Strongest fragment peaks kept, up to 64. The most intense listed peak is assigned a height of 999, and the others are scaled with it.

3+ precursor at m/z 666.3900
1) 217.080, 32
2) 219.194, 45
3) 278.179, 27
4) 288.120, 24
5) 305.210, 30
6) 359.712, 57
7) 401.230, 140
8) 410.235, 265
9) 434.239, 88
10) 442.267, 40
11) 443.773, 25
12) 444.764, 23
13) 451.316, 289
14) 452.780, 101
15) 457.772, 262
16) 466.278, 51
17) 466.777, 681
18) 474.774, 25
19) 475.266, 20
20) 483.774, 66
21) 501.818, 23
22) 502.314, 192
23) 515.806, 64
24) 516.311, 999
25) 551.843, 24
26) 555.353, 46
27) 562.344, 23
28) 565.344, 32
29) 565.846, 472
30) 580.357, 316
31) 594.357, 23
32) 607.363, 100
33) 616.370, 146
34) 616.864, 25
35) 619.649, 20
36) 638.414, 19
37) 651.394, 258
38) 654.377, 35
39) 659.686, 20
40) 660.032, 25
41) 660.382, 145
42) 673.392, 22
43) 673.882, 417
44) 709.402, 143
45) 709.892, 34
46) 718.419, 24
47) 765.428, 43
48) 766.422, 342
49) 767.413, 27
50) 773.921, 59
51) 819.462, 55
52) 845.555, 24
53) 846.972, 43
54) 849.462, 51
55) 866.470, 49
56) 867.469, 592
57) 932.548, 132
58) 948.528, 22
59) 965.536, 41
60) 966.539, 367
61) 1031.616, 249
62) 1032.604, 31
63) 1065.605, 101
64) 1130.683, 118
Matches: {"(+304.21)-HLYTLVVTDAEK(+304.21)": "confident"}
Precursor mass error: +1.4 ppm
Intensity explained: 87%
Backbone bonds with an ion: 11 of 11
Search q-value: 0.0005
Source protein: 60S ribosomal protein L38 (PTTT1_LOCUS52155, A0A8J9T735)
Protein positions: 41-52
Taxon: Phaeodactylum tricornutum
Precursor neutral mass: 1996.148 Da
Peak assignments: 217.080: internal TD | 278.179: b2++ | 288.120: internal TDA | 305.210: whole tag | 359.712: b3++ | 401.230: b4-H2O++ | 410.235: b4++ | 434.239: y5++ | 442.267: b1 | 451.316: y1 | 457.772: b5-H2O++ | 466.777: b5++ | 483.774: y6++ | 516.311: b6++ | 555.353: b2 | 562.344: y2-H2O | 565.846: b7++ | 580.357: y2 | 607.363: b8-H2O++ | 616.370: b8++ | 651.394: y3 | 660.382: p-H2O+++ | 673.882: b9++ | 709.402: b10++ | 718.419: b3 | 766.422: y4 | 773.921: b11++ | 819.462: b4 | 849.462: y5-H2O | 867.469: y5 | 932.548: b5 | 948.528: y6-H2O | 966.539: y6 | 1031.616: b6 | 1065.605: y7 | 1130.683: b7

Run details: Derived from Phaeodactylum tricornutum. Conditions of this sample: material: cells. Cleavage enzyme: trypsin. Data acquired on LTQ Orbitrap Velos.